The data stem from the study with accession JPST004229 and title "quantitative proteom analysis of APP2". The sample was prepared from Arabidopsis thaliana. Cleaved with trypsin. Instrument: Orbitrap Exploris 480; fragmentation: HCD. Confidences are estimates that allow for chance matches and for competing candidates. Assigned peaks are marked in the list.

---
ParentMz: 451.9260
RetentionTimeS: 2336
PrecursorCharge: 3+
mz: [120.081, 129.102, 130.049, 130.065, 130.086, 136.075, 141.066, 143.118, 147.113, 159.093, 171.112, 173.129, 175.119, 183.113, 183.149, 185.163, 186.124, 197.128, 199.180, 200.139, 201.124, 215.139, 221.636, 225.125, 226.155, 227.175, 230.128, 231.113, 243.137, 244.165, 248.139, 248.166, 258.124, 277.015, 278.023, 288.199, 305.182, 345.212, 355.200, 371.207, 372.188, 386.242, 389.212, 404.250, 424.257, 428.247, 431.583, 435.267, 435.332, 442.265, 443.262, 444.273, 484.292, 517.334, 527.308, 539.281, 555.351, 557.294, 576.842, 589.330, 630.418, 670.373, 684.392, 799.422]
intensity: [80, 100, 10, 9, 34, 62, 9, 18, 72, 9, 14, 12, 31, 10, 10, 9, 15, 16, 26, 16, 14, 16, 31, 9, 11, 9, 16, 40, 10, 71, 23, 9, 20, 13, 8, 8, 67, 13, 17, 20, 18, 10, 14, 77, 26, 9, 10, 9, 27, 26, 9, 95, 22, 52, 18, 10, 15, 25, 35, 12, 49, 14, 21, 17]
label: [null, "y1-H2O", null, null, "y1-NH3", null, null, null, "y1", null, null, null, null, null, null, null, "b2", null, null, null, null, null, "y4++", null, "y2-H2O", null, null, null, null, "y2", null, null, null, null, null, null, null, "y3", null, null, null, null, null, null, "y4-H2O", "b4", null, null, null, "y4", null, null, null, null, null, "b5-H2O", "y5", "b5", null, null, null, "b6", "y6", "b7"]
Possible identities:
1. GKIEEIELPTPK, near certain, 99%
Mods: none; Theoretical neutral mass: 1352.7551 Da; Precursor error: +0.8 ppm; Matched intensity: 32%; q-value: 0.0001; Measured neutral mass: 1352.756 Da; Residues the ladder does not order: G1-K2, I3-E4